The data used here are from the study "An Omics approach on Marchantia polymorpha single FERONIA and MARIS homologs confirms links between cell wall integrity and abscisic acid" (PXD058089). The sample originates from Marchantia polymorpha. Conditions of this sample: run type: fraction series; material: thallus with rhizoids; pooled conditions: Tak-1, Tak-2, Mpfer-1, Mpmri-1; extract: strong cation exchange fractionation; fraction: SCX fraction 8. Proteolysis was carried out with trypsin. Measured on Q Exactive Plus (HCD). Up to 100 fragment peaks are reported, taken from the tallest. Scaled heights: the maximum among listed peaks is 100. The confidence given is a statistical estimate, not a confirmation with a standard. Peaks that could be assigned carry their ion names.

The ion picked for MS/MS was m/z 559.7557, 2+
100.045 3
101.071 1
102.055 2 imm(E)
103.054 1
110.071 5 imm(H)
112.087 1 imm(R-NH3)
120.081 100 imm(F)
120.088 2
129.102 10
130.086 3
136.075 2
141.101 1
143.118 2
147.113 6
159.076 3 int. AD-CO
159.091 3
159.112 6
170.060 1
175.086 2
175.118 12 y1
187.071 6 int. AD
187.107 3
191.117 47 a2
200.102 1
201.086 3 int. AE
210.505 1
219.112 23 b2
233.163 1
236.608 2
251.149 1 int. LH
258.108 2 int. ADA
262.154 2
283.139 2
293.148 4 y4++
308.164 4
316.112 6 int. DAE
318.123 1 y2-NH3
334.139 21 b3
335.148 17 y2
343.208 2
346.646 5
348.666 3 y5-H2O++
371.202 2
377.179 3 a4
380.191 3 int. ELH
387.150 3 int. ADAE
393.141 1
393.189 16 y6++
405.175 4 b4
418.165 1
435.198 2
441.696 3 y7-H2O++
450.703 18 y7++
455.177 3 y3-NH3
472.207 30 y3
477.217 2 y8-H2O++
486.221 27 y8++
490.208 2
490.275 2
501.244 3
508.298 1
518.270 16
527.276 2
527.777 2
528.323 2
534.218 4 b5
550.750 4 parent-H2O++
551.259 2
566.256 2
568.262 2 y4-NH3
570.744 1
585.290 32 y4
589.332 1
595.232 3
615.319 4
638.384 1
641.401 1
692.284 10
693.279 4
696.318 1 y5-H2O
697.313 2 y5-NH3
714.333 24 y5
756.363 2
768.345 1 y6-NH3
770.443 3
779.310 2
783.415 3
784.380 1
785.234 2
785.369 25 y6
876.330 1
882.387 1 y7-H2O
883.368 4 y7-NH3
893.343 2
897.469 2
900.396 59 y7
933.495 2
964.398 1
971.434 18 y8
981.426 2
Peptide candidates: {"FADAELHC(cam)R": "99%"}
Modifications: carbamidomethylation on C8 | Formula: C47H71N15O15S | Theoretical neutral mass: 1117.4975 Da | Backbone bonds with an ion: 8 of 8 | Order not fixed by the main ion series: none
Apparently also in the isolation window: KGNAFPPANSPC(cam)C(cam)QK, charge 3, m/z 559.26; its peaks: y1 = 147.113, b4 = 371.202, y3 = 435.198, b5 = 518.270, y4 = 595.232, b6 = 615.319, y5 = 692.284, y6 = 779.310, b8 = 783.415, y8 = 964.398